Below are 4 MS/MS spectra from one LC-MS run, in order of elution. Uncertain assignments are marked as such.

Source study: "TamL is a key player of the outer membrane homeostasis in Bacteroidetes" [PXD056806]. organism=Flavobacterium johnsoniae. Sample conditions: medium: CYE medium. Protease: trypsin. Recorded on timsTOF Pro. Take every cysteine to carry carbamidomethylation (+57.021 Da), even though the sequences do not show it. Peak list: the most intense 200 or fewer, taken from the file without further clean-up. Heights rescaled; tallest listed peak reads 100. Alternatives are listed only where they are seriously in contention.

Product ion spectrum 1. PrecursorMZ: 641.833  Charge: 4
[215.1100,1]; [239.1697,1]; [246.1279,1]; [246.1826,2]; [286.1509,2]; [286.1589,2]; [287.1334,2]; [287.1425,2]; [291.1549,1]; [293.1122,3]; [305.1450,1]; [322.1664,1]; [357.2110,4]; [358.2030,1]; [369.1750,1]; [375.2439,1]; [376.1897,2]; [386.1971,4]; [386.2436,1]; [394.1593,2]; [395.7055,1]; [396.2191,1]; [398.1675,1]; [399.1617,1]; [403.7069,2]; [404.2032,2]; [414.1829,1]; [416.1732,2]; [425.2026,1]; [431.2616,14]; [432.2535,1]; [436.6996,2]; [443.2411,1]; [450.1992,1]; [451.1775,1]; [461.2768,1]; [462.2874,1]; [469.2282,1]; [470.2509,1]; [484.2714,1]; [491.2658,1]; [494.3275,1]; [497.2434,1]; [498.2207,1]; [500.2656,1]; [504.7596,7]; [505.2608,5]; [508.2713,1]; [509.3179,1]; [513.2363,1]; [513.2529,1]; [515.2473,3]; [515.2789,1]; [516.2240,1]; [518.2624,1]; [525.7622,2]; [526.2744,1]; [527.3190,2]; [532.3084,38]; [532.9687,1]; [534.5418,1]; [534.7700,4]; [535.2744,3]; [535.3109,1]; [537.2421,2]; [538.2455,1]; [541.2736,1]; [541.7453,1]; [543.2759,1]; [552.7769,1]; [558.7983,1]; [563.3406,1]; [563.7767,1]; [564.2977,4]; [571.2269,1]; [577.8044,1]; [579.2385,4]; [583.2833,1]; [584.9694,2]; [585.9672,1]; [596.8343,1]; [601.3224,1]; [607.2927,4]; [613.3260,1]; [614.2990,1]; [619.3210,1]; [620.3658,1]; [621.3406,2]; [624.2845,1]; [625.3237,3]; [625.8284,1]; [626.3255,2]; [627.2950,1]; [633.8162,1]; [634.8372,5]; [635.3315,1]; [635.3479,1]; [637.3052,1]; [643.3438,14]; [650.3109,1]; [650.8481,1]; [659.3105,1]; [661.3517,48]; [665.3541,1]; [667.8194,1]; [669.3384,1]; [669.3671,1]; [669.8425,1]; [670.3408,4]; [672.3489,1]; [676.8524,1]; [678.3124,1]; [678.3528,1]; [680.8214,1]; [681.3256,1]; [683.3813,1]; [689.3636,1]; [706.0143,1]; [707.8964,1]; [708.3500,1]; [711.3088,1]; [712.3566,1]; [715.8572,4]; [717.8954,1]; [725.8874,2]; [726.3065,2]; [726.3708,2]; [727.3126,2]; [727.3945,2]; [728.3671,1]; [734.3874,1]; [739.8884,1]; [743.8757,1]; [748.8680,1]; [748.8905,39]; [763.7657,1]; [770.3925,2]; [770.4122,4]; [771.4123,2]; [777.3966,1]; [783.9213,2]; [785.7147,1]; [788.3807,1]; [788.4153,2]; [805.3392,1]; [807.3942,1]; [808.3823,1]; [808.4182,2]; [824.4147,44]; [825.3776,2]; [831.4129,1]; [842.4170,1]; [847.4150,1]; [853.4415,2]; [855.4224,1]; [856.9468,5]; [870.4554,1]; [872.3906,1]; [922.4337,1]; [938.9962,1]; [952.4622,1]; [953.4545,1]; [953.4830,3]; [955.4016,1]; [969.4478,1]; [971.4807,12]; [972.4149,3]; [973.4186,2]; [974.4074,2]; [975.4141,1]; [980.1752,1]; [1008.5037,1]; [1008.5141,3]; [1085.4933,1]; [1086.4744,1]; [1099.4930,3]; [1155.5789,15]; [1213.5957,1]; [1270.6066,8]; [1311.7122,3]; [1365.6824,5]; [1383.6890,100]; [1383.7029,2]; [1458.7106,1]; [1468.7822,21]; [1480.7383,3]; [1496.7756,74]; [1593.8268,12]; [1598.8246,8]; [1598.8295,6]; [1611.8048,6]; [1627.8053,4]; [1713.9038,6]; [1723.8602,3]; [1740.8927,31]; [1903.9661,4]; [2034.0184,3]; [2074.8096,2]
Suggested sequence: IGLKDENTHFLDLPFYETGQVK (99%)
Calculated monoisotopic mass: 2563.2959 Da | Protein match: Glucosamine-6-phosphate deaminase (nagB, A0A1M5IBR7) | Protein positions: 500-521 | Specificity: one end was not made by the enzyme
Labelled peaks: 246.1826 y2, 287.1334 internal-TGQ, 293.1122 internal-YE, 357.2110 y3-NH3, 376.1897 internal-FLD, 394.1593 internal-YET, 403.7069 y7-H2O^2, 431.2616 y4, 504.7596 b9^2, 505.2608 b9^2 isotope, 515.2789 y5-NH3, 525.7622 y9-H2O^2, 527.3190 b5, 532.3084 y5, 534.7700 y9^2, 535.2744 y9^2 isotope, 634.8372 b11^2, 661.3517 y6, 739.8884 b13-H2O^2, 748.8905 b13^2, 770.3925 y13-NH3^2, 788.4153 b14-H2O^2, 807.3942 y7-NH3, 824.4147 y7, 853.4415 b8-H2O, 971.4807 y8, 1008.5141 b9, 1155.5789 b10, 1365.6824 b12-H2O, 1383.6890 b12, 1468.7822 a13, 1496.7756 b13, 1593.8268 b14, 1723.8602 b15-NH3, 1740.8927 b15, 1903.9661 b16

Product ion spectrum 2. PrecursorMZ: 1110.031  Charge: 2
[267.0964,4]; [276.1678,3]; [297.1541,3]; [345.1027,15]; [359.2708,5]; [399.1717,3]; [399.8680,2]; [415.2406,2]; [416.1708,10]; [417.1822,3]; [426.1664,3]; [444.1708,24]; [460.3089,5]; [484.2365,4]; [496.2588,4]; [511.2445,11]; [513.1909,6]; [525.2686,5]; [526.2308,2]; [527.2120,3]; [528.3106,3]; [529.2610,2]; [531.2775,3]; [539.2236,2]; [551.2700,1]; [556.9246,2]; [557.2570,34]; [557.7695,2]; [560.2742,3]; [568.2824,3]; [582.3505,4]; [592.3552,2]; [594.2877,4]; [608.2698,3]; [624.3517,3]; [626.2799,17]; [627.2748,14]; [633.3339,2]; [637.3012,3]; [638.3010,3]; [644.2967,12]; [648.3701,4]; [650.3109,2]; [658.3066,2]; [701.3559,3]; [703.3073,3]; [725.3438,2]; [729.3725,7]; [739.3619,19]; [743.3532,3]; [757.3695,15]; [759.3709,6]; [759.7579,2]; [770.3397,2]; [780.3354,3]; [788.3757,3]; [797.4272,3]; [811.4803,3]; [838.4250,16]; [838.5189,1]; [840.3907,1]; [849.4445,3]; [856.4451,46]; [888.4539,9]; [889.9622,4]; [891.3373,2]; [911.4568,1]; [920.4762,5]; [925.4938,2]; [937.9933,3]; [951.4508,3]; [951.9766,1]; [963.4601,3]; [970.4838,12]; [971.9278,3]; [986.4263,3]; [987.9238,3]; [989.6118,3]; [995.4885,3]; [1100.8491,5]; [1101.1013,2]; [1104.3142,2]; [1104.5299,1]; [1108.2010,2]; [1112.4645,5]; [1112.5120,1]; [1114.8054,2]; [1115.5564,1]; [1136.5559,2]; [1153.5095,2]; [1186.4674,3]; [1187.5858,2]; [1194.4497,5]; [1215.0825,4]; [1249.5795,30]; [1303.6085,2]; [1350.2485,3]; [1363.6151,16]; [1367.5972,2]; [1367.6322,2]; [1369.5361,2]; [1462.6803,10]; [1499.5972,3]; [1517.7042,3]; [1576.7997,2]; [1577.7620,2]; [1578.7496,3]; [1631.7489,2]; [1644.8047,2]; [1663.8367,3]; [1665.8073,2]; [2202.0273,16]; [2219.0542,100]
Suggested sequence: DGGDVISLVNPD[Dehydrated]DYEGMTVLK (30%); alternatively DGGDVISLVNPDD[Dehydrated]YEGMTVLK (30%); alternatively DGGDVISLVNPDDYE[Dehydrated]GMTVLK (25%); alternatively something else (15%)
Protein match: TonB-linked outer membrane protein, SusC/RagA family (SAMN05444388_10228, A0A1M5IBV6) | Protein positions: 206-226
Labelled peaks, taking the likeliest candidate: 345.1027 b4, 359.2708 y3, 426.1664 b5-H2O, 444.1708 b5, 460.3089 y4, 529.2610 a6, 557.2570 b6, 626.2799 b7-H2O, 644.2967 b7, 648.3701 y6, 729.3725 a8, 739.3619 b8-H2O, 757.3695 b8, 788.3757 y14^2, 838.4250 b9-H2O, 856.4451 b9, 888.4539 y16^2, 937.9933 y17^2, 970.4838 b10, 995.4885 y18^2, 1249.5795 y11, 1363.6151 y12, 1462.6803 y13, 1644.8047 y15-H2O, 2219.0542 prec

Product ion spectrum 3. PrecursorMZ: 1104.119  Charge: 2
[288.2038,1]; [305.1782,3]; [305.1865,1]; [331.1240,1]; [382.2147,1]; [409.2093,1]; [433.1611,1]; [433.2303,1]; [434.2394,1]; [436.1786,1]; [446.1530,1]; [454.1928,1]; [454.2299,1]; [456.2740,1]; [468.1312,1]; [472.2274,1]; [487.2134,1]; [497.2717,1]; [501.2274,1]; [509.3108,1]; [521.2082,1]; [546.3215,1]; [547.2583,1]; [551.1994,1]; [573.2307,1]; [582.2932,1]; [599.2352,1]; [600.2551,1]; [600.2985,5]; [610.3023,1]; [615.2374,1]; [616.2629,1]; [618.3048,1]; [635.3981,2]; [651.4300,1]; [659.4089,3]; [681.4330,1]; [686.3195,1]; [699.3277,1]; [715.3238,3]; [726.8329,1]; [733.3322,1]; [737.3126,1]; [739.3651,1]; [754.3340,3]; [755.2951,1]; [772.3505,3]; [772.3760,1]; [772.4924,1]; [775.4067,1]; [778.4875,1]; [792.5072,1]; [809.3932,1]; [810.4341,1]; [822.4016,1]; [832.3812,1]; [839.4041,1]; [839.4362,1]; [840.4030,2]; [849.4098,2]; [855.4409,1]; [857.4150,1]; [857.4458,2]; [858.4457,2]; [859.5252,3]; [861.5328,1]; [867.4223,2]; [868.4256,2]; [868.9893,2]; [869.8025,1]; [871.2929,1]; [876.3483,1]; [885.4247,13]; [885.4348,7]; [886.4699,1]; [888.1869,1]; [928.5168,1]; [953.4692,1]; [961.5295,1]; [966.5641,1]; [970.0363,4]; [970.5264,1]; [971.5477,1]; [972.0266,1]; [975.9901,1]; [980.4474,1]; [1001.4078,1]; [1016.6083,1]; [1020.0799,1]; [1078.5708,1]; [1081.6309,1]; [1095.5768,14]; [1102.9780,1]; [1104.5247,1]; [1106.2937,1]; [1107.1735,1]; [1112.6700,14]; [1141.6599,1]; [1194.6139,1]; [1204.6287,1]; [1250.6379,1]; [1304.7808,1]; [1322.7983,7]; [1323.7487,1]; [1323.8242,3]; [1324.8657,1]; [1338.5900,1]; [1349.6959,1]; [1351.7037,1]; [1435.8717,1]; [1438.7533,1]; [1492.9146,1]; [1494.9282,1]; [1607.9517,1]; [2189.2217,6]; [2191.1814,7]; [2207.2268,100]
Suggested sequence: GLVSDQN[Deamidated]GLPLPGVSIIIQGTK (90%)
Calculated monoisotopic mass: 2206.2209 Da | Protein match: TonB-linked outer membrane protein, SusC/RagA family (SAMN05444388_10231, A0A1M5IDF3) | Protein positions: 22-43
Labelled peaks: 305.1782 y3, 331.1240 internal-SDQ, 446.1530 internal-SDQN[Deamidated], 454.2299 b5-H2O, 546.3215 y5, 582.2932 b6-H2O, 600.2985 b6, 659.4089 y6, 715.3238 b7, 754.3340 b8-H2O, 772.3505 b8, 772.4924 y7, 859.5252 y8, 867.4223 b9-H2O, 868.4256 b9-H2O isotope, 885.4348 b9, 1095.5768 b11, 1112.6700 y11, 1304.7808 y13-H2O, 1322.7983 y13, 1435.8717 y14, 1492.9146 y15, 1607.9517 y16, 2207.2268 prec

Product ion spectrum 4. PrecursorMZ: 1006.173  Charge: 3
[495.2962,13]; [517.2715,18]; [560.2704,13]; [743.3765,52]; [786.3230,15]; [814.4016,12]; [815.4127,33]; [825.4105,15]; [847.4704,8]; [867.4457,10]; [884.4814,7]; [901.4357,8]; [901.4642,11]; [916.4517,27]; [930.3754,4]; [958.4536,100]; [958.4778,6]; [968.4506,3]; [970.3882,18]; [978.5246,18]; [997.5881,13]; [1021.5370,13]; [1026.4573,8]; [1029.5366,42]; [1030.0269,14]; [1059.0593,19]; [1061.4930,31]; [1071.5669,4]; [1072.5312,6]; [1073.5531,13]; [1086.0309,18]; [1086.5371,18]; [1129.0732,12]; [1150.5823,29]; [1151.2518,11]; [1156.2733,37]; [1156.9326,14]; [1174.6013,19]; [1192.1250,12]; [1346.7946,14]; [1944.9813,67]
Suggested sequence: NPTTQDQYIGLDLGPFALIGSAPENLDR via the M+1 peak (80%); alternatively N[Deamidated]PTTQDQYIGLDLGPFALIGSAPENLDR (5%); alternatively something else (15%)
Protein match: Outer membrane receptor proteins, mostly Fe transport (SAMN05444388_10813, A0A1M5R4S5) | Protein positions: 624-651
Labelled peaks, taking the likeliest candidate: 517.2715 y4, 743.3765 y6, 814.4016 y7, 901.4357 y8, 930.3754 b8-H2O, 958.4536 y9, 1061.4930 b9, 1944.9813 b18